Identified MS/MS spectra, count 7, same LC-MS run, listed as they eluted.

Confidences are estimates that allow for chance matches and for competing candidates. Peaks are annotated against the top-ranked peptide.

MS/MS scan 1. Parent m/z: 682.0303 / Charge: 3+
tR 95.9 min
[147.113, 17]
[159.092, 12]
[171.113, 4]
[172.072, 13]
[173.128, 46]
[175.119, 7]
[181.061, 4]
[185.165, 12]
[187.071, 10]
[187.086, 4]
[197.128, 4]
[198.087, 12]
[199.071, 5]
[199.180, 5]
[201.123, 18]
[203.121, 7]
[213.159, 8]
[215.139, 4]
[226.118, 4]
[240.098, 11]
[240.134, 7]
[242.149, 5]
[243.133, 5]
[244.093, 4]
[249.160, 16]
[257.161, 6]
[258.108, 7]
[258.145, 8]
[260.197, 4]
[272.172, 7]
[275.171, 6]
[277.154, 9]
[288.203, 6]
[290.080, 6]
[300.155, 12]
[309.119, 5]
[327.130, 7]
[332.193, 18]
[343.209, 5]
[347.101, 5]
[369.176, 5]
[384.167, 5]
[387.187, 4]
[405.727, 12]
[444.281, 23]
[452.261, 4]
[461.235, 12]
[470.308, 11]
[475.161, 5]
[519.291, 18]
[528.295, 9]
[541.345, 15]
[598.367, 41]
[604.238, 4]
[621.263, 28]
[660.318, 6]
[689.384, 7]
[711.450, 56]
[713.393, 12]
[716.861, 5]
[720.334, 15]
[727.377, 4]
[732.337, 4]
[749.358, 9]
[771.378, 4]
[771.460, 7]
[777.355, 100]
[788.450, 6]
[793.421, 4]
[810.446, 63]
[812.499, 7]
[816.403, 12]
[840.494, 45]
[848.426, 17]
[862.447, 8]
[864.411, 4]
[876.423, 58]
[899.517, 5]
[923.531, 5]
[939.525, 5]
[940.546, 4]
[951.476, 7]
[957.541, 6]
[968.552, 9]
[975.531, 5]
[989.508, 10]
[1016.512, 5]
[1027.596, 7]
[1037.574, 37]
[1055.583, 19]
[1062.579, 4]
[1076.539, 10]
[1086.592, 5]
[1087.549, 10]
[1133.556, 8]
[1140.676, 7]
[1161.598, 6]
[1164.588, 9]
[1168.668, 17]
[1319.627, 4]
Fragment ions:
147.113 y1
275.171 y2
332.193 y3
461.235 y4
621.263 y5
720.334 y6
777.355 y7
876.423 y8
989.508 y9
1076.539 y10
470.308 b4
541.345 b5
598.367 b6
711.450 b7
840.494 b8
968.552 b9
1055.583 b10
528.295 b10 2+
1168.668 b11
257.161 y2-H2O
258.145 y2-NH3
604.238 y5-NH3
1037.574 b10-H2O
519.291 b10-H2O 2+
812.499 a8
1140.676 a11
171.113 int. GL
173.128 int. TV-CO
185.165 int. VI-CO
187.071 int. EG
201.123 int. TV
213.159 int. VI
215.139 int. LE-CO
240.098 int. EQ-H2O
242.149 int. IAG
243.133 int. LE
258.108 int. EQ
290.080 int. C(+57.02)E
300.155 int. GLE
347.101 int. C(+57.02)EG
475.161 int. C(+57.02)EGQ
What it could be:
1. RTVIAGLEQSLVGVC(+57.02)EGQK - 0.99
Chemical formula: C86H150N26O29S | Explained intensity: 61% | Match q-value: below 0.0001

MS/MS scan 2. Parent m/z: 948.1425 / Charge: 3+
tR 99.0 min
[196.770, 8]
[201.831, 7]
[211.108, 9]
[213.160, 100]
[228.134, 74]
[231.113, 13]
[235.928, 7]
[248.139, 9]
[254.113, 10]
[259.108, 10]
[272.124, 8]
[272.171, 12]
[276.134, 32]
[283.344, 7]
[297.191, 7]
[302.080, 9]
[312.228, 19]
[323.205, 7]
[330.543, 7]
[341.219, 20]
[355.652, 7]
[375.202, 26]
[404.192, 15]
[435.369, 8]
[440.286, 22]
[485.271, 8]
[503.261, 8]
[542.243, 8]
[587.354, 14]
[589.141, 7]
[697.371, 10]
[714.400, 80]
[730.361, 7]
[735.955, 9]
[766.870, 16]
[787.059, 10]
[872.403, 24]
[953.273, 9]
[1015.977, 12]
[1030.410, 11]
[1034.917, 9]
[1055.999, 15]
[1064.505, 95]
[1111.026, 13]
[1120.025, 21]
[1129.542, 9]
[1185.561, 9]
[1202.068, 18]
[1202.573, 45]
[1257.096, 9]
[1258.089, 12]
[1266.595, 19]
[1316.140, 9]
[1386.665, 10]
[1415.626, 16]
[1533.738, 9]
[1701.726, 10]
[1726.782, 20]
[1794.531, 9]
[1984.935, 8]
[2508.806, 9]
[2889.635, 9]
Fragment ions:
272.171 y2
714.400 y6
872.403 y15 2+
1015.977 y18 2+
1064.505 y19 2+
1202.068 y21 2+
213.160 b2
312.228 b3
440.286 b4
587.354 b5
697.371 y6-NH3
1726.782 y15-NH3
1055.999 y19-NH3 2+
1120.025 y20-NH3 2+
1257.096 y22-H2O 2+
228.134 int. VQ
248.139 int. QF-CO
254.113 int. PSS-H2O
272.124 int. PSS
276.134 int. QF
341.219 int. IVQ
375.202 int. VQF
404.192 int. QFQ
503.261 int. VQFQ
1202.573 y21 2+ 13C
What it could be:
1. VIVQFQPSSIPDEWGTTQDGQTRPR - 0.90
Chemical formula: C124H192N36O41 | Explained intensity: 67% | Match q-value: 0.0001

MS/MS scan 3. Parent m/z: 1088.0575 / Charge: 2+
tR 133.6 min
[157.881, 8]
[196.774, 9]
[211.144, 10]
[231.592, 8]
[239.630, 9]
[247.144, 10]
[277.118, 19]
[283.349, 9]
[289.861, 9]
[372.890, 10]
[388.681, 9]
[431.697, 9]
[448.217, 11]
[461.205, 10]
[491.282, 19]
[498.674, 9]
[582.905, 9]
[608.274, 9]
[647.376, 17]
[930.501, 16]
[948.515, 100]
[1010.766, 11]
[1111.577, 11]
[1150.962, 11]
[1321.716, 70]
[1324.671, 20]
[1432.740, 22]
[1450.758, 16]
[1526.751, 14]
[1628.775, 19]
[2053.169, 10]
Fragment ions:
491.282 y5
647.376 y7
948.515 y10
1111.577 y11
1321.716 y13
1450.758 y14
277.118 b2
930.501 y10-H2O
1432.740 y14-H2O
461.205 b4-H2O
608.274 b5-H2O
211.144 int. PL
247.144 int. FV
What it could be:
1. FETTFVEPLYPGFGVGTSVK - 0.90
Chemical formula: C104H151N21O30 | Explained intensity: 63% | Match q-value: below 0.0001

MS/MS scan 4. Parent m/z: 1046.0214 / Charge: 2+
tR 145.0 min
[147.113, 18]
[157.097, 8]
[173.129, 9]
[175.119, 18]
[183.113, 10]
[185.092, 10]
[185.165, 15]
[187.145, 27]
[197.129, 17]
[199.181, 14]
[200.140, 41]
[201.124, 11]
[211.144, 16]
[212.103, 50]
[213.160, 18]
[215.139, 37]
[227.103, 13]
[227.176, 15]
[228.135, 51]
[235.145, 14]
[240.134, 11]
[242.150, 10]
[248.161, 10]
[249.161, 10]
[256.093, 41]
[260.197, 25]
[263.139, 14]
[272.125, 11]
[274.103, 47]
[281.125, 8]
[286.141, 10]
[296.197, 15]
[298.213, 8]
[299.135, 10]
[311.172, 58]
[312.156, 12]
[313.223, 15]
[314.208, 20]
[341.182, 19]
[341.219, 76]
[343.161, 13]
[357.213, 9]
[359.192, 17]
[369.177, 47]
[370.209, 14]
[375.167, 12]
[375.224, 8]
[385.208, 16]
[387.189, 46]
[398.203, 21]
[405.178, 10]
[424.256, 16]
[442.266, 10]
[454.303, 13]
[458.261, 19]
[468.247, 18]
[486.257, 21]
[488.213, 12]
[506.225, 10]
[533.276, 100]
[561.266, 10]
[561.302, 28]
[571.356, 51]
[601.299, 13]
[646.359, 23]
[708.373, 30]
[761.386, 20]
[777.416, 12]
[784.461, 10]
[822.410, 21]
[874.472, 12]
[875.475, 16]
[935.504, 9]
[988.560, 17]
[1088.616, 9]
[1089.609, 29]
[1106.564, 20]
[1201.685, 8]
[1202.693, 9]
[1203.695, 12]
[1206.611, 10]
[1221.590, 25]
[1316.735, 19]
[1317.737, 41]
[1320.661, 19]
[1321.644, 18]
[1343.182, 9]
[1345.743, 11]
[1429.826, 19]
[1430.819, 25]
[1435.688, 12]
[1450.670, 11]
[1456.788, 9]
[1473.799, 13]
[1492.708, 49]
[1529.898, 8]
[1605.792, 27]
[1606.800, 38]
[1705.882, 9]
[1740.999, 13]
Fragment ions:
147.113 y1
260.197 y2
375.224 y3
561.302 y4
708.373 y5
822.410 y6
935.504 y7
1106.564 y9
1221.590 y10
1320.661 y11
1435.688 y12
1492.708 y13
1605.792 y14
274.103 b3
387.189 b4
486.257 b5
357.213 y3-H2O
256.093 b3-H2O
369.177 b4-H2O
468.247 b5-H2O
359.192 a4
458.261 a5
272.125 int. GDV
286.141 int. LGD
296.197 int. TLV-H2O
314.208 int. TLV
385.208 int. VLGD
1606.800 y14 13C
What it could be:
1. GDTLVLGDVDGNLNFWDLK - 0.99
Chemical formula: C94H143N23O31 | Explained intensity: 33% | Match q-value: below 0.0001

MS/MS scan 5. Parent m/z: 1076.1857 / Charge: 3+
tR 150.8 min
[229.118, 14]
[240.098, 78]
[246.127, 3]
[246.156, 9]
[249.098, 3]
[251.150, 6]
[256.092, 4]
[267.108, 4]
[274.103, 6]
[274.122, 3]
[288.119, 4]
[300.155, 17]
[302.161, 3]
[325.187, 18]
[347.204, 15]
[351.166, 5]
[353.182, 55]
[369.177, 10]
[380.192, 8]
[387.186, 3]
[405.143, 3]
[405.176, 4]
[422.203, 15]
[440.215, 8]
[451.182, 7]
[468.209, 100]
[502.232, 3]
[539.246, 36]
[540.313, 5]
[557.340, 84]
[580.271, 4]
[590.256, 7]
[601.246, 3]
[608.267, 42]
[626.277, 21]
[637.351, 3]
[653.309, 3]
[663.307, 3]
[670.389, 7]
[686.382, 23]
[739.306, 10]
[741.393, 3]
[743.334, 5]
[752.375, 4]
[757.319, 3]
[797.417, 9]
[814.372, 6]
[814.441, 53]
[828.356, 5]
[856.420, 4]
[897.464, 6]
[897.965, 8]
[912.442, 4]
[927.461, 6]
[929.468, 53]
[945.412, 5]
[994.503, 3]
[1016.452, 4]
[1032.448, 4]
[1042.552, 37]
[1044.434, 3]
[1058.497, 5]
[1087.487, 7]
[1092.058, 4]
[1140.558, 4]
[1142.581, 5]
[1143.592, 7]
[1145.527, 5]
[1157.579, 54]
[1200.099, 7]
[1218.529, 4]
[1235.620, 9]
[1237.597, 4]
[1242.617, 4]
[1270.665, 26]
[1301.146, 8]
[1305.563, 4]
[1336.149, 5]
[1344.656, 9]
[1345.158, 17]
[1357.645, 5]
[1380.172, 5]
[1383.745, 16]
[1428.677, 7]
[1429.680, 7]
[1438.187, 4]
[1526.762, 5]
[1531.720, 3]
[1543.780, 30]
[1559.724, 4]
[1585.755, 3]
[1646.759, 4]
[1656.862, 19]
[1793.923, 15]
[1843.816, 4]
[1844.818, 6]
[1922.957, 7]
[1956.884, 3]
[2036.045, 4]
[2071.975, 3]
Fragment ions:
246.156 y2
347.204 y3
557.340 y5
686.382 y6
814.441 y7
929.468 y8
1042.552 y9
1157.579 y10
1270.665 y11
1383.745 y12
1543.780 y13
1656.862 y14
1793.923 y15
897.464 y15 2+
1922.957 y16
2036.045 y17
1092.058 y18 2+
1142.581 y19 2+
1200.099 y20 2+
1235.620 y21 2+
1301.146 y22 2+
1344.656 y23 2+
1380.172 y24 2+
240.098 b2
353.182 b3
468.209 b4
539.246 b5
626.277 b6
757.319 b7
828.356 b8
1044.434 b10
1956.884 b17
540.313 y5-NH3
797.417 y7-NH3
912.442 y8-NH3
1140.558 y10-NH3
1526.762 y13-NH3
1336.149 y23-NH3 2+
1428.677 y25-H2O 2+
451.182 b4-NH3
608.267 b6-H2O
739.306 b7-H2O
325.187 a3
440.215 a4
229.118 int. LD
246.127 int. LC(+57.02)-CO
249.098 int. EH-H2O
251.150 int. HL
256.092 int. DAS-H2O
267.108 int. EH
274.103 int. DAS
274.122 int. LC(+57.02)
288.119 int. ADT
300.155 int. LDA
380.192 int. LEH
387.186 int. LDAS
405.143 int. DASM
502.232 int. C(+57.02)LLD
897.965 y15 2+ 13C
1345.158 y23 2+ 13C
What it could be:
1. (-17.03)-QQLDASMADTFLEHLC(+57.02)LLDIDQEPITAR - 0.99
Chemical formula: C139H220N36O48S2 | Explained intensity: 84% | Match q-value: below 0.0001

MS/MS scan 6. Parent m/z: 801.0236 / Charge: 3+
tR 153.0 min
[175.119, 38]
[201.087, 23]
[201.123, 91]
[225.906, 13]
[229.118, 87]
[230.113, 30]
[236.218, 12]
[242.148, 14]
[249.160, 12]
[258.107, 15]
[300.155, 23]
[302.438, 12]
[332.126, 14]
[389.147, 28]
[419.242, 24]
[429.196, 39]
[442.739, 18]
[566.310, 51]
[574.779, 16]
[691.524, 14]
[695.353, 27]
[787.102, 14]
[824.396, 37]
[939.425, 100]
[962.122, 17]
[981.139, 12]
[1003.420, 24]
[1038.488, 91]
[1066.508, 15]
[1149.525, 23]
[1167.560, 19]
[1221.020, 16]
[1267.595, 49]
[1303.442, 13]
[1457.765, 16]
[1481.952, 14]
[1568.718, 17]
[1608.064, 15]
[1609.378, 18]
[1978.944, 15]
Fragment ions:
175.119 y1
419.242 y3
566.310 y4
695.353 y5
824.396 y6
939.425 y7
1038.488 y8
1267.595 y10
229.118 b2
300.155 b3
429.196 b4
1003.420 b8
1149.525 y9-NH3
574.779 y9-H2O 2+
201.123 a2
201.087 int. AE
230.113 int. TQ
258.107 int. QE
332.126 int. AEM
389.147 int. EMQ
What it could be:
1. DLAEMQEWMTQVDEEFLMR - 0.99
Chemical formula: C103H157N25O35S3 | Explained intensity: 74% | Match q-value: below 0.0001

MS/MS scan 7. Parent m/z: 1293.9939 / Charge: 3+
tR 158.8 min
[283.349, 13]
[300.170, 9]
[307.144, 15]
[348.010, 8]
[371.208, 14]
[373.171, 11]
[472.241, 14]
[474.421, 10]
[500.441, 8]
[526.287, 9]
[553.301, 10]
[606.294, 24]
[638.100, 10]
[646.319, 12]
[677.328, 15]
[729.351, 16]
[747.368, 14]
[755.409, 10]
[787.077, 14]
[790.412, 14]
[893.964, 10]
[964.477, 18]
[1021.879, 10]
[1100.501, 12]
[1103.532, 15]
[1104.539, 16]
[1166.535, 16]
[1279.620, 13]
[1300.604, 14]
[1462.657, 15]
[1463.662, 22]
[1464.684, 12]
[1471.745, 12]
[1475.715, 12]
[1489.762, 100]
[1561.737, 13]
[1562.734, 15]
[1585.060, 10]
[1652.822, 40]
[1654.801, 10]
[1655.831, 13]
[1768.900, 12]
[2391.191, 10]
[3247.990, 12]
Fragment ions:
307.144 y2
606.294 y5
677.328 y6
790.412 y7
964.477 y9
1166.535 y11
1279.620 y12
1489.762 y14
1652.822 y15
646.319 b6
747.368 b7
1103.532 b11
1471.745 y14-H2O
729.351 b7-H2O
1655.831 b17-H2O
1768.900 b18-H2O
300.170 int. LW
371.208 int. LWA
373.171 int. SVAD
526.287 int. PILSD
1104.539 b11 13C
What it could be:
1. GNTPYLTGEAVSVADVVLWAALYPILSDSSLALGEC(+57.02)K - 0.90
Chemical formula: C175H275N41O56S | Explained intensity: 60% | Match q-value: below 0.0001

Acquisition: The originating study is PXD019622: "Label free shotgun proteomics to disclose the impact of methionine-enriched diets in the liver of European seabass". The biological source of the sample is Dicentrarchus labrax. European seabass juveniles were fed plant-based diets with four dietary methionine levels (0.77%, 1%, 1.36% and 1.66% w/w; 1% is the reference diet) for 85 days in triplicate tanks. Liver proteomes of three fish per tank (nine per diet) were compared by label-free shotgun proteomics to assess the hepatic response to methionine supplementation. Liver protein extracted in urea/thiourea/CHAPS, 2-D cleanup, SP3 preparation, Trypsin/LysC digestion; nanoLC on 50 cm C18 EASY-Spray column coupled to Q Exactive, positive DDA top-10 HCD; TOP3 precursor-intensity label-free quantification. The protease used was trypsin. The measurements were made on Q Exactive.